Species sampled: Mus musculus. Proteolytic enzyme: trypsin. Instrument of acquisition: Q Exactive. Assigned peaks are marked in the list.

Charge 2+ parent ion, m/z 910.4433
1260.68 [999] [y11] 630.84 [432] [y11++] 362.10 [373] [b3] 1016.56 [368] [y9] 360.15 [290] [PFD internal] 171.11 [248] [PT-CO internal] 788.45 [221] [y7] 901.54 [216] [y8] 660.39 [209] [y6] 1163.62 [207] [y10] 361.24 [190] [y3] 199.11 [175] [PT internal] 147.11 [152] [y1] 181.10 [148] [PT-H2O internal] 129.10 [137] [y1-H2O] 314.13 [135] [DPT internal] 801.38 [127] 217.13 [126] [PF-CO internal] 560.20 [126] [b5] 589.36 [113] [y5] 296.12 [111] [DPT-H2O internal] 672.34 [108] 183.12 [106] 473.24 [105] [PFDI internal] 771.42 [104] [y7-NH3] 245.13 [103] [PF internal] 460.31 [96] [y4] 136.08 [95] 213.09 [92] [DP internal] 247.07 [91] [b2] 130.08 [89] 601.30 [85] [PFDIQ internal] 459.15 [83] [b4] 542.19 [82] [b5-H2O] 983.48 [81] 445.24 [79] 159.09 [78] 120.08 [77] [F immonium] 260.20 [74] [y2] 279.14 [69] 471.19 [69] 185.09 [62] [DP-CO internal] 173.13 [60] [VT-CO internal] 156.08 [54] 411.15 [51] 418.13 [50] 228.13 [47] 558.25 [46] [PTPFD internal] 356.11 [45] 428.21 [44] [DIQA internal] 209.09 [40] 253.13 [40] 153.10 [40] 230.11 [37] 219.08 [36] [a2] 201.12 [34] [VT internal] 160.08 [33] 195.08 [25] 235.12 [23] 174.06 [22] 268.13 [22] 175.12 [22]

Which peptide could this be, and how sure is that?
MDDPTPFDIQAEVTLK
ID confidence: 99%
Other contenders: n/a

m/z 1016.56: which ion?
m/z 1016.56 is due to y9, that is, the last 9 residues (DIQAEVTLK), charge 1+.

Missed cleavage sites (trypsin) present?
Zero missed sites.